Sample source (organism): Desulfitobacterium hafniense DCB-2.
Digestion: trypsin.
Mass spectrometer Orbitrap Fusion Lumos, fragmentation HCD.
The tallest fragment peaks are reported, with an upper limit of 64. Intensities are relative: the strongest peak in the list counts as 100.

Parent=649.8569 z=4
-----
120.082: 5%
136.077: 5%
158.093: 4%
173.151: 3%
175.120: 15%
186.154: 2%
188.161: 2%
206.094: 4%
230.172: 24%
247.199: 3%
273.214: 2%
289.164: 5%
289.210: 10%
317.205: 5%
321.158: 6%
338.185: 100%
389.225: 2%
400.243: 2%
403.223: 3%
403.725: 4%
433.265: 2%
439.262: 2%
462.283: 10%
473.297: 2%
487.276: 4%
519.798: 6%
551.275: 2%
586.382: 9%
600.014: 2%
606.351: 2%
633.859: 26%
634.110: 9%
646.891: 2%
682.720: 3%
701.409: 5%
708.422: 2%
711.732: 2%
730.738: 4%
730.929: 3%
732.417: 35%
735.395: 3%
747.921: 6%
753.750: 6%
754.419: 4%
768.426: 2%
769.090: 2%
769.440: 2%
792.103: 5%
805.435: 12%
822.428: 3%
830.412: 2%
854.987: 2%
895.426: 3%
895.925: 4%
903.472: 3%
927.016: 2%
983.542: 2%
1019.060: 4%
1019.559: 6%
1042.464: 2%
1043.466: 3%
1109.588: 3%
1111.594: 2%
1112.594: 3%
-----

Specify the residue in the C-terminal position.
R, that is, arginine.

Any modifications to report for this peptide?
Yes, the following: a TMT 6/10/11-plex tag on the N-terminus, oxidation on M2, a TMT 6/10/11-plex tag on K8 and a TMT 6/10/11-plex tag on K13.

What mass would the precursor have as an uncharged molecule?
Computed: 2595.398 Da. Method: (m/z − 1.00728) × 4.

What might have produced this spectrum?
(tmt)-SM(ox)SFTSIK(tmt)SDDIK(tmt)DYR
Match probability: 99%
Lower-ranked matches: -

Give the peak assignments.
120.08 (immonium F) | 136.08 (immonium Y) | 158.09 (y1-NH3+) | 175.12 (y1+) | 230.17 (intact tag) | 289.21 (a1+) | 317.21 (b1+) | 321.16 (y2-NH3+) | 338.19 (y2+) | 400.24 (b2-CH4SO+) | 462.28 (y5++) | 473.30 (K(tmt)D internal) | 487.28 (b3-CH4SO+) | 519.80 (y6++) | 551.28 (b3+) | 586.38 (DIK(tmt) internal) | 600.01 (y11+++) | 633.86 (prec-CH4SO++++) | 634.11 (prec-CH4SO++++ 13C) | 682.72 (y13+++) | 701.41 (DDIK(tmt) internal) | 711.73 (y14+++) | 735.40 (b5-CH4SO+) | 753.75 (b14+++) | 822.43 (b6-CH4SO+)